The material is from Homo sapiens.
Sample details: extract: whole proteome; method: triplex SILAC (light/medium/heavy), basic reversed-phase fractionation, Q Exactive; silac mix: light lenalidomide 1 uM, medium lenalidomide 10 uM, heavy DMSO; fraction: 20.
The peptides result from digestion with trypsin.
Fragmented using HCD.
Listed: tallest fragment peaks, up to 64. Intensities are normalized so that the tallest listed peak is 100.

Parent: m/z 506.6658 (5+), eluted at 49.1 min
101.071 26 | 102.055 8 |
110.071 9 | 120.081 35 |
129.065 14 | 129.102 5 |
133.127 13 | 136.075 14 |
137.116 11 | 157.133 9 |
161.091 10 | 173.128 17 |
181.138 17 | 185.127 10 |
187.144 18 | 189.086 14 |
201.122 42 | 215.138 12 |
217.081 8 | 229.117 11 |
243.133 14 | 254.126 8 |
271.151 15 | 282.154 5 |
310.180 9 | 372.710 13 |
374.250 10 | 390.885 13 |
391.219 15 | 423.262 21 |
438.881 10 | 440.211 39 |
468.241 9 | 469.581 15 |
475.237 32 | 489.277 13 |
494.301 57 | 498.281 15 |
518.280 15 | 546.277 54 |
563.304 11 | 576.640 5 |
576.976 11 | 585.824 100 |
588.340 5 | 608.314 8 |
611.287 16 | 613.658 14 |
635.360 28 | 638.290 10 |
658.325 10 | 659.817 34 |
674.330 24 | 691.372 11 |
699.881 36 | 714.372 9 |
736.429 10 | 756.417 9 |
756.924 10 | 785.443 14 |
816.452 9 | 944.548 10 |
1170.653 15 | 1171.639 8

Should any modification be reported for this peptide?
Negative.

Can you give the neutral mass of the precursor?
2528.293 Da, calculated as (m/z − 1.00728) × 5.

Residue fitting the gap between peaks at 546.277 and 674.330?
The gap amounts to 128.053; the matching residue is glutamine (Q) at residue mass 128.059.

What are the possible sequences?
NRFGAQQDTIEVPEKDLVDKAR
Reliability: very high, 99%

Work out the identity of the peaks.
101.071 → imm. Q
102.055 → imm. E
120.081 → imm. F
129.065 → internal-GA
187.144 → internal-TI-CO
189.086 → internal-DT-CO
215.138 → internal-TI
217.081 → internal-DT
229.117 → b(4)-H2O++
243.133 → internal-IE
254.126 → b(2)-NH3+
271.151 → b(2)+
374.250 → y(3)+
390.885 → y(10)+++
391.219 → y(10)+++ 13C
475.237 → b(4)+
489.277 → y(4)+
518.280 → a(5)+
546.277 → b(5)+
576.640 → y(15)+++
585.824 → y(10)++
588.340 → y(5)+
635.360 → y(11)++
674.330 → b(6)+
691.372 → y(12)-NH3++
699.881 → y(12)++
756.417 → y(13)++
756.924 → y(13)++ 13C
816.452 → y(7)+
944.548 → y(8)+
1170.653 → y(10)+